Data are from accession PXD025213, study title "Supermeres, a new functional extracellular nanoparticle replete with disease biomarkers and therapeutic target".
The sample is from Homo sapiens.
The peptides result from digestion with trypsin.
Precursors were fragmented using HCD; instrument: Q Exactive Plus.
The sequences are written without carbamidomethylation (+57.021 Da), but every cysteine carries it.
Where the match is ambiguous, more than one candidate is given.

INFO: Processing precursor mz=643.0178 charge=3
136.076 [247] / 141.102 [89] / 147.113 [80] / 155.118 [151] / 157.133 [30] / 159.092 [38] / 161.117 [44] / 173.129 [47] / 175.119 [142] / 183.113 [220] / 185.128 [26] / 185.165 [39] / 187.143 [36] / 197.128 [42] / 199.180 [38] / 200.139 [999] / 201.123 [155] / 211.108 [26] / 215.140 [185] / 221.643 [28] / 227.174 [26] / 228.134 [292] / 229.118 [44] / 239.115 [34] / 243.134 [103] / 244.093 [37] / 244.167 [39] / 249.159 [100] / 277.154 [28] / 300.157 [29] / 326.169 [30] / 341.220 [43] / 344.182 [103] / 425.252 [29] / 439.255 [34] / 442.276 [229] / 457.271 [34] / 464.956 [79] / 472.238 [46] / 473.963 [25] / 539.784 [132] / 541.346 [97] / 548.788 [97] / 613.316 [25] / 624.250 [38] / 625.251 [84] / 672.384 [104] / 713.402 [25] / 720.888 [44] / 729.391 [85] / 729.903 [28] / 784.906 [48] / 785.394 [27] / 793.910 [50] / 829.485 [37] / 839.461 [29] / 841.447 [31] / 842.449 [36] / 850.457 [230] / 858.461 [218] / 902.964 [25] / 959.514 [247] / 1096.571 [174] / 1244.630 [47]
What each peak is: 175.119 = y1 +R, 442.276 = y4 +PAV, 221.643 = y4^2+, 541.346 = y5 +V, 672.384 = y6 +M, 858.461 = y7 +W, 959.514 = y8 +T, 1096.571 = y9 +H, 548.788 = y9^2+, 729.391 = y12^2+ +TLF, 793.910 = y13^2+ +E, 850.457 = y14^2+ +L, 228.134 = b2 +NI, 341.220 = b3 +L, 425.252 = y4-NH3, 841.447 = y7-NH3, 539.784 = y9-H2O^2+, 613.316 = y10-H2O^2+, 784.906 = y13-H2O^2+, 785.394 = y13-NH3^2+, 211.108 = b2-NH3, 200.139 = a2, 187.143 = internal TL-CO, 197.128 = internal VP, 199.180 = internal IL-CO, 215.140 = internal TL, 227.174 = internal IL, 239.115 = internal HT, 243.134 = internal LE, 326.169 = internal LET-H2O, 344.182 = internal LET, 159.092 = immonium W
Potential peptides:
1. NILETLFHTWMVPAVR: very strong, 99%
Elemental formula: C90H139N23O22S | Calculated monoisotopic mass: 1926.0186 Da | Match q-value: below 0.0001 | Precursor neutral mass: 1926.032 Da | Order not fixed by the main ion series: N1-I2, T5-F7, P13-V15